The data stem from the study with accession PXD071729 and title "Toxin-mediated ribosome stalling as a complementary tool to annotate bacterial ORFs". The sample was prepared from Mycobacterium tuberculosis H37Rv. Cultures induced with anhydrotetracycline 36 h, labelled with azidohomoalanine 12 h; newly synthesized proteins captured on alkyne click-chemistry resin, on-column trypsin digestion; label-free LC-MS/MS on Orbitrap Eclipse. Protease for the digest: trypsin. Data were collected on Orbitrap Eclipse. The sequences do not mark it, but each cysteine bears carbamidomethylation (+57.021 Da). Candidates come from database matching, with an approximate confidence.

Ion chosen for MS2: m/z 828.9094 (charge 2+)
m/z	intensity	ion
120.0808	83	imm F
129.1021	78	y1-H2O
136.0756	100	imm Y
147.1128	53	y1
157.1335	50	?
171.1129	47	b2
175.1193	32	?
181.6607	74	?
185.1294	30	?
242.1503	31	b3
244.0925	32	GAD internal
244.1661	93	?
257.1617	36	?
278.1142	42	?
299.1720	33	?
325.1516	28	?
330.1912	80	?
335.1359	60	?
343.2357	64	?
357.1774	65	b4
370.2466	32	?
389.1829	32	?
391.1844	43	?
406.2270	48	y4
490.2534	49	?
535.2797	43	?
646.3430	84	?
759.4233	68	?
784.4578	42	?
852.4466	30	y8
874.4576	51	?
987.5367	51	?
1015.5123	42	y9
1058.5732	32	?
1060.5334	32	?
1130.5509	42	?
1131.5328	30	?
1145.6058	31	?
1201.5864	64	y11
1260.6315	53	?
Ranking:
- LGADVADYGFIETSAK - 99%
Modifications: none | Theoretical neutral mass: 1655.8043 Da | Precursor error: -0.0 ppm | Protein match: Translation initiation factor IF-3 (infC, P9WKJ9) | Position in protein: 140-155 | Species: Mycobacterium tuberculosis | Measured neutral mass: 1655.804 Da | Order taken from the database: L1-G2, A6-D7, G9-E12, T13-A15
Apparently also in the isolation window: IAGGVDSALDIGVVDEK (2+), giving b2 (185.13); b4 (299.17); y3 (391.18); y4 (490.25); y6 (646.34); y7 (759.42); y8 (874.46); y9 (987.54); y10 (1058.57); y11 (1145.61); y12 (1260.63)